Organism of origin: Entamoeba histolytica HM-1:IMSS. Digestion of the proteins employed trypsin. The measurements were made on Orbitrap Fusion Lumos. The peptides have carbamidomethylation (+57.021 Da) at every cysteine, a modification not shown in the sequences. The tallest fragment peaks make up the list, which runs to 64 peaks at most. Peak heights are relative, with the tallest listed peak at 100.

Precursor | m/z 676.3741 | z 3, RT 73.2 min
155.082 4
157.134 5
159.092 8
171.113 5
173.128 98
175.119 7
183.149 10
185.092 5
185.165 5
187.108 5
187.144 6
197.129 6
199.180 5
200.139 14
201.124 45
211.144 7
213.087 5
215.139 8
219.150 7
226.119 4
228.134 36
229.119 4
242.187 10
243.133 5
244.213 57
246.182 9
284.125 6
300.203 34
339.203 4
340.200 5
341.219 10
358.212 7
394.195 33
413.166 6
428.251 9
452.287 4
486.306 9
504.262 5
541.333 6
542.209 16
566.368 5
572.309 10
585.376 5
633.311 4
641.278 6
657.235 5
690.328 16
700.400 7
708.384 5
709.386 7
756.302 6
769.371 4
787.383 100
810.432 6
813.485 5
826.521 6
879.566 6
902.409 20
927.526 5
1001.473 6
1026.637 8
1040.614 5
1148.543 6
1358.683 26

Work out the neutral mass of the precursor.
Neutral mass: 2026.100 Da; formula: (m/z − 1.00728) × 3.

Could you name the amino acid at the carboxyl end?
Lysine (K)

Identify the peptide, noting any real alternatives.
SIINLKPIFVDPGEEEVK (firm)

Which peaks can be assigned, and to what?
{"internal PG": 155.082, "a2": 173.128, "internal PI-CO": 183.149, "internal DP-CO": 185.092, "internal IN-CO": 200.139, "b2": 201.124, "internal PI": 211.144, "internal DP": 213.087, "internal IN": 228.134, "internal EV": 229.119, "internal LK": 242.187, "y2": 246.182, "internal PGE": 284.125, "internal IIN": 341.219, "internal PIF": 358.212, "y7²⁺": 394.195, "internal PGEE": 413.166, "b4": 428.251, "internal KPIF": 486.306, "y4": 504.262, "b5": 541.333, "internal PGEEE": 542.209, "internal PIFVD": 572.309, "y5": 633.311, "internal PGEEEV": 641.278, "y6": 690.328, "y7-H2O": 769.371, "y7": 787.383, "b8": 879.566, "y8": 902.409, "y9": 1001.473, "b9": 1026.637, "y10": 1148.543, "y12": 1358.683}

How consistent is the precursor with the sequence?
Calculation gives m/z 676.3735, hence an error of +0.9 ppm.

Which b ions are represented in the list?
b2, b4, b5, b8 and b9.

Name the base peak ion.
m/z 787.383 is y7: the last 7 residues (PGEEEVK), charge 1+.

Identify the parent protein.
Rab family GTPase (EHI_168600, C4MBH0), residues 167 to 184.